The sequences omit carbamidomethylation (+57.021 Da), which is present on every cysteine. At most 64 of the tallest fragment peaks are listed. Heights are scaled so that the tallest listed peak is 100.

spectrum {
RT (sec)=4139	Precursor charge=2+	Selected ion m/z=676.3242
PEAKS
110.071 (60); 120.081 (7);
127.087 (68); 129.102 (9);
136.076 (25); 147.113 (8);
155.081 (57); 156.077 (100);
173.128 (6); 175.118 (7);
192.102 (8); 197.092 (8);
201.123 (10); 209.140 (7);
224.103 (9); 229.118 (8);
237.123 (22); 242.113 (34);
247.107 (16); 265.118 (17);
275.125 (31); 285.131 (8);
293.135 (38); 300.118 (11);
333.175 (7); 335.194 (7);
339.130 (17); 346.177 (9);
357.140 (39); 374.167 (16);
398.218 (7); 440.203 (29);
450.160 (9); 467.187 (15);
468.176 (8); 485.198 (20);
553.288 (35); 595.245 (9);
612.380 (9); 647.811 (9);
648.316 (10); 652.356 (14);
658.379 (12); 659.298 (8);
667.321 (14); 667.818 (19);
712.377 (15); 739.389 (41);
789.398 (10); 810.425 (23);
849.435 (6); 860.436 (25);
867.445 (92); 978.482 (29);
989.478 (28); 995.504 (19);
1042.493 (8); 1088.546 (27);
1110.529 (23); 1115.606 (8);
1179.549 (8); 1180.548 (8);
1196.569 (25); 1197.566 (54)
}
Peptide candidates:
1. GPSDQGASVLFHH (0.99)
Mods: none
Theoretical neutral mass: 1350.6317 Da
Mass error: +1.6 ppm
Share of listed intensity explained: 74%
Bonds covered: 12 of 12
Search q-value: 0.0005
Neutral mass: 1350.634 Da
Termini: one end was not made by the enzyme
Assignments: 110.07: imm. H | 120.08: imm. F | 127.09: a(2) | 155.08: b(2) | 156.08: y(1) | 224.10: b(3)-H2O | 242.11: b(3) | 275.13: y(2)-H2O | 293.14: y(2) | 300.12: internal PSD | 339.13: b(4)-H2O | 357.14: b(4) | 398.22: internal LFH | 440.20: y(3) | 467.19: b(5)-H2O | 468.18: b(5)-NH3 | 485.20: b(5) | 553.29: y(4) | 595.25: b(7)-H2O | 647.81: y(12)^2 | 648.32: y(12)^2+i | 652.36: y(5) | 667.32: precursor-H2O^2 | 667.82: precursor-H2O^2+i | 739.39: y(6) | 810.43: y(7) | 849.44: y(8)-H2O | 867.45: y(8) | 978.48: y(9)-NH3 | 995.50: y(9) | 1110.53: y(10) | 1179.55: b(12)-NH3 | 1180.55: b(12)-NH3+i | 1196.57: b(12) | 1197.57: y(11)

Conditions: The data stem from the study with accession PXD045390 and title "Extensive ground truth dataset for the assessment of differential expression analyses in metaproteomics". The proteins underwent trypsin digestion. Tandem mass spectra were obtained on Orbitrap Exploris 480 by means of HCD fragmentation.